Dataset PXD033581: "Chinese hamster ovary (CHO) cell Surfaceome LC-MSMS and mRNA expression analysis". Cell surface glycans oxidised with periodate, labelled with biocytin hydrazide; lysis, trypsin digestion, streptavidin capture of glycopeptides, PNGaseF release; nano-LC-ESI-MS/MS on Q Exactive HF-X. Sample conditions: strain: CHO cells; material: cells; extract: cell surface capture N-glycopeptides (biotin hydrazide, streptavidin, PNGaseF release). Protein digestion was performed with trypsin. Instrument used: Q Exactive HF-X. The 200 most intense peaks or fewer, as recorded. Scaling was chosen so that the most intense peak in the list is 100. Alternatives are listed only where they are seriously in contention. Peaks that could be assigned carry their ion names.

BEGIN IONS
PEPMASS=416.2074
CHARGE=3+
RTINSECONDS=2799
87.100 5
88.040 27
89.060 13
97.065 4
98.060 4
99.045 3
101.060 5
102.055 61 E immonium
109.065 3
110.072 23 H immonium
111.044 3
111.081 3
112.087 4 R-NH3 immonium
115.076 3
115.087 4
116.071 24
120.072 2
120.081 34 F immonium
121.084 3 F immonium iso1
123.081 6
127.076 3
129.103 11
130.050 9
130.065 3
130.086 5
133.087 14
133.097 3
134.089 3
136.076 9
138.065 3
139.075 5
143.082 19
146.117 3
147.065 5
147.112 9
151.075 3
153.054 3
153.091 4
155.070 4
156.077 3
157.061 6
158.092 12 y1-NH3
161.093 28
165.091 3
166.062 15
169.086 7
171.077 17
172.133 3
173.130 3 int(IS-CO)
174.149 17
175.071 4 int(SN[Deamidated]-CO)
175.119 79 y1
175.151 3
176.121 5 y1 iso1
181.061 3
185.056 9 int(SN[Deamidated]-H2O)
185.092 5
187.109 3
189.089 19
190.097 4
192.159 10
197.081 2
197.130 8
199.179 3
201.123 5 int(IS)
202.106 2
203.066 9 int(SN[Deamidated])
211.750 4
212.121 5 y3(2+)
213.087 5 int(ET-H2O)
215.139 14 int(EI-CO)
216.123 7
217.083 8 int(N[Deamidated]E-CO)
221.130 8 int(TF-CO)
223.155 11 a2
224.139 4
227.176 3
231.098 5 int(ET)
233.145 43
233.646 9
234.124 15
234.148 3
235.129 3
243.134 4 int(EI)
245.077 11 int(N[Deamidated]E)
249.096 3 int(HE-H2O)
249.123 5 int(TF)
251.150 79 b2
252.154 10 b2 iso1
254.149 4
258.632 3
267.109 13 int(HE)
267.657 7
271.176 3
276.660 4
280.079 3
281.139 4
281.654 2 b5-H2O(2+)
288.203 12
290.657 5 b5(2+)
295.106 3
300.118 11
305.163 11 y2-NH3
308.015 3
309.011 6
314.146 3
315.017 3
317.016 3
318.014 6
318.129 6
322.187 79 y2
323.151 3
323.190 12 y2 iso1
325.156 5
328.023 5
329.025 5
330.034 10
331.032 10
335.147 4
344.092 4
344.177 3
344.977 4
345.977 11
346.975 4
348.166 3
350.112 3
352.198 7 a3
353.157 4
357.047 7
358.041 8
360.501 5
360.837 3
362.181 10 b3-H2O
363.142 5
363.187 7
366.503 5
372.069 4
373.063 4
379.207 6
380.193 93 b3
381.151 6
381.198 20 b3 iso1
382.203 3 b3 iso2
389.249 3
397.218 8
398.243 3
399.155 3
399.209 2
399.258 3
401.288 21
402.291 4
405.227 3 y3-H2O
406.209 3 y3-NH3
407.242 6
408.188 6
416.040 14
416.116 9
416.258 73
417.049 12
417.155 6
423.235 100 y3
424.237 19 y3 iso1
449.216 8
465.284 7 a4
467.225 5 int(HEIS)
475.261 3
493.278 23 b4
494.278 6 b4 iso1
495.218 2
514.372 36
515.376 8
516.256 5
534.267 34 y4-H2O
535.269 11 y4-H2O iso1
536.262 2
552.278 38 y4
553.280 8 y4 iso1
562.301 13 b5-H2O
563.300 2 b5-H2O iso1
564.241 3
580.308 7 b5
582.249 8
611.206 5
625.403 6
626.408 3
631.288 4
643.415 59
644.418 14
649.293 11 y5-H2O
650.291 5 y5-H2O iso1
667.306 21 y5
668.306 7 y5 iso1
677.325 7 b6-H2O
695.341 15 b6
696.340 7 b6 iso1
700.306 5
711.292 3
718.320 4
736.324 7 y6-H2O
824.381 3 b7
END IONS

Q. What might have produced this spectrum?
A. LHEISN[Deamidated]ETFR (firm, 99%)

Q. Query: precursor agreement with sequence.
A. The computed m/z is 416.2069; the error is therefore +1.1 ppm.

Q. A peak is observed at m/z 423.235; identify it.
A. Assignment for m/z 423.235: y3, i.e. the last 3 residues (TFR), charge 1+.

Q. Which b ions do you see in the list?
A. b2, b3, b4, b5, b6 and b7.

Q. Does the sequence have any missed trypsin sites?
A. None were missed.